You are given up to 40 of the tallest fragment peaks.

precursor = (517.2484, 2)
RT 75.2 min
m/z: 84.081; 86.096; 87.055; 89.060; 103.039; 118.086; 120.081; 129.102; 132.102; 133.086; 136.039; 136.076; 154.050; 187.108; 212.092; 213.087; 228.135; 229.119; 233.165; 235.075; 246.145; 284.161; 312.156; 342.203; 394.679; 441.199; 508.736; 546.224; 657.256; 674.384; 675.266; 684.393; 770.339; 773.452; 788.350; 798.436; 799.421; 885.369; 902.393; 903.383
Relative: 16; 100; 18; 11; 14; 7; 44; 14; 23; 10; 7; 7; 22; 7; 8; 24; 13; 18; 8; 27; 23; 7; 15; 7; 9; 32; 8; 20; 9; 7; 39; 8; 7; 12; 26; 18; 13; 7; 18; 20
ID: SM(ox)PDVELNL, favoured, 80%; SM(ox)PEVDLNL, outside chance, 10%; SM(ox)PDIDLNL, outside chance, 5%
Precursor neutral mass: 1032.482 Da
Annotated peaks (best match):
86.10 → immonium L/I
87.06 → immonium N
132.10 → y_1
213.09 → internal-PD
228.14 → y_2-H2O
229.12 → y_2-NH3
235.08 → b_2
246.15 → y_2
312.16 → internal-PDV
342.20 → y_3-NH3
441.20 → internal-PDVE
508.74 → precursor-NH3++
546.22 → b_5
657.26 → b_6-H2O
675.27 → b_6
770.34 → b_7-H2O
788.35 → b_7
799.42 → y_7
885.37 → b_8-NH3
902.39 → b_8

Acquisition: organism=Homo sapiens. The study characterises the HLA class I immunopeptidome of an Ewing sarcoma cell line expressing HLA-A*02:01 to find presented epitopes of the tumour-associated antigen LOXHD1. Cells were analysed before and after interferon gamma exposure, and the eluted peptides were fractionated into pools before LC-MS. Enzyme field: none; sample not digested. The mass spectrometer used was Orbitrap Fusion, with HCD as the fragmentation method.